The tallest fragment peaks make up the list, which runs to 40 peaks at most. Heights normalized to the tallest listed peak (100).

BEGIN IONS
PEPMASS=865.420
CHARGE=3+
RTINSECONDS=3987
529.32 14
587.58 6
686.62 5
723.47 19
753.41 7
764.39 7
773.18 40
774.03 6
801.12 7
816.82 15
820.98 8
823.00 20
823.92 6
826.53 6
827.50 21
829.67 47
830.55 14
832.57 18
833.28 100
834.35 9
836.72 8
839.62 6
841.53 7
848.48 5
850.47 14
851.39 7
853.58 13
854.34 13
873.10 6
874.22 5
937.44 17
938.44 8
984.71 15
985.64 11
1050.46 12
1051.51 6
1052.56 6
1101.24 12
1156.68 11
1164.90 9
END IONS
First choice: GAHQGNLASSLHSNAVISPGS[Phospho]PSLGR - high
Mods: phosphorylation on S21 | Elemental formula: C105H173N36O39P | Monoisotopic mass: 2593.2398 Da | Bond coverage: 10 of 25 | Taxon: Mus musculus | Measured neutral mass: 2593.238 Da
Assignments: 829.67 -> b17++ | 773.18 -> b16++ | 827.50 -> y16-H2O++ | 823.00 -> y24+++ | 723.47 -> b15++ | 937.44 -> y9 | 984.71 -> b21-H3PO4++ | 850.47 -> y8 | 529.32 -> y5 | 1050.46 -> y10 | 1101.24 -> y22++ | 1164.90 -> y23++ | 836.72 -> y16++ | 938.44 -> y9 iso1 | 851.39 -> y8 iso1 | 753.41 -> y7 | 873.10 -> b18++ | 839.62 -> y9-H3PO4

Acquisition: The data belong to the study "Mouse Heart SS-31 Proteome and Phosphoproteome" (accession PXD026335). Material from Mus musculus was analysed. Sample conditions: material: heart; extract: phosphopeptide enrichment (Fe-IMAC); method: LTQ Orbitrap Velos, CID ion trap MS/MS. The protease here was trypsin. The data were collected using CID fragmentation. Fragments were measured at unit resolution, so match them within 0.5 m/z.